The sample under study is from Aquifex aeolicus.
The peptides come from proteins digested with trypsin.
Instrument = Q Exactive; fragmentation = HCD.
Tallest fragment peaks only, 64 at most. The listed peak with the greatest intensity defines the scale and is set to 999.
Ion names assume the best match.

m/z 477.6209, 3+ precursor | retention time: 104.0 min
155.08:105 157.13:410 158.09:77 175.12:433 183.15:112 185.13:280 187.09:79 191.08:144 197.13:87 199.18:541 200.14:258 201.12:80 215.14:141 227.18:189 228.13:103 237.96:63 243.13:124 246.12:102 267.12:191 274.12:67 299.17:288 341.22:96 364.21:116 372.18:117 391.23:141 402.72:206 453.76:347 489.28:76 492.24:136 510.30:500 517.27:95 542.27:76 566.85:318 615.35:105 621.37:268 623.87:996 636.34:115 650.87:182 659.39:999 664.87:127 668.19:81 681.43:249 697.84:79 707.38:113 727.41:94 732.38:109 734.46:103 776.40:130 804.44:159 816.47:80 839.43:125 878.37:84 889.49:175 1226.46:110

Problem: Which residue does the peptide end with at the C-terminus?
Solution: Arginine, i.e. R.

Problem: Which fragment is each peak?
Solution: 175.12 (y1), 453.76 (y7²⁺), 510.30 (y8²⁺), 566.85 (y9²⁺), 623.87 (y10²⁺), 659.39 (y11²⁺), 185.13 (b2), 299.17 (b3), 158.09 (y1-NH3), 776.40 (y6-NH3), 889.49 (y7-NH3), 650.87 (y11-NH3²⁺), 157.13 (a2), 200.14 (internal NL-CO), 228.13 (internal NL), 341.22 (internal NLI)

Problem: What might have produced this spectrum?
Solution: LANLIIYEAVRR
Confidence: very high, 99%
Also possible: none
Probably mixed in: LIGPADM[Oxidation]FKDPAFDKAR/4 at m/z 477.75, with 227.18 (b2), 489.28 (y4), 636.34 (y5), 707.38 (y6), 804.44 (y7)